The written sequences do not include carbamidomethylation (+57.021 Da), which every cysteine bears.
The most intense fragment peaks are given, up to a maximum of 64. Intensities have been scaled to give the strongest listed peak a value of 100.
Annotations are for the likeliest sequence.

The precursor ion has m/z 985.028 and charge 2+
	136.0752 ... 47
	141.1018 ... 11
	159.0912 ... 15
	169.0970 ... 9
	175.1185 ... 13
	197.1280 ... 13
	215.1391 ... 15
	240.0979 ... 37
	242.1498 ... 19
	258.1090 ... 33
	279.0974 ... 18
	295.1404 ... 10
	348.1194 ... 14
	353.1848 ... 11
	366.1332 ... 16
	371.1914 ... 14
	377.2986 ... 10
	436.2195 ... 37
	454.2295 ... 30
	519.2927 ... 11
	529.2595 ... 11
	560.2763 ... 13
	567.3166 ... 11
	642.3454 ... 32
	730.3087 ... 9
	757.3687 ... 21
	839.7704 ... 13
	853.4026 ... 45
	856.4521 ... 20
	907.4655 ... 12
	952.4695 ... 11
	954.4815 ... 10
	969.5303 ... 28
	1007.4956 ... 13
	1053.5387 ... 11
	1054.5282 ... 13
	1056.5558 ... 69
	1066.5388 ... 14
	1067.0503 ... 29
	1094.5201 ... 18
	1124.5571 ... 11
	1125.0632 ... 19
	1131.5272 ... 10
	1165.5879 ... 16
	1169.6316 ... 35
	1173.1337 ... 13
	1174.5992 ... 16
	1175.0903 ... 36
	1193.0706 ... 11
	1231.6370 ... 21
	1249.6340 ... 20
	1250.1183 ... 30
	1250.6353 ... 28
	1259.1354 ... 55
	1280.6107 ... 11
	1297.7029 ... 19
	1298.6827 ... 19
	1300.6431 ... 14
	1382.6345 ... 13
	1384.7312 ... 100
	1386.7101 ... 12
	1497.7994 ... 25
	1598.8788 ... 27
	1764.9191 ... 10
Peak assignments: y5 529.2595 | y6 +L 642.3454 | y7 +D 757.3687 | y8 +V 856.4521 | y9 +L 969.5303 | y10 +S 1056.5558 | y11 +L 1169.6316 | y12 +Q 1297.7029 | y13 +S 1384.7312 | y14 +I 1497.7994 | y15 +T 1598.8788 | b2 +EQ 258.1090 | b3 +I 371.1914 | b2-18 240.0979 | b3-18 353.1848 | b4-18 454.2295 | b5-18 567.3166 | int(LAG) 242.1498
Ranked matches: {"EQITISQLSLVDLAGSER(+10)": 0.99}
Chemical formula: C77[13C]6H143N19[15N]4O31 | Explained intensity: 40% | Bond coverage: 12 of 17 | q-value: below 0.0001 | Source protein: Kinesin-like protein KIF23 (KIF23, Q02241) | Location: 326-343 | Neutral mass: 1968.041 Da | Order not fixed by the main ion series: E1-Q2, A14-R18

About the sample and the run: The origin of the sample is Homo sapiens. Peptides were produced with trypsin as the protease. Fragment spectra were generated by HCD and measured on Orbitrap Fusion Lumos.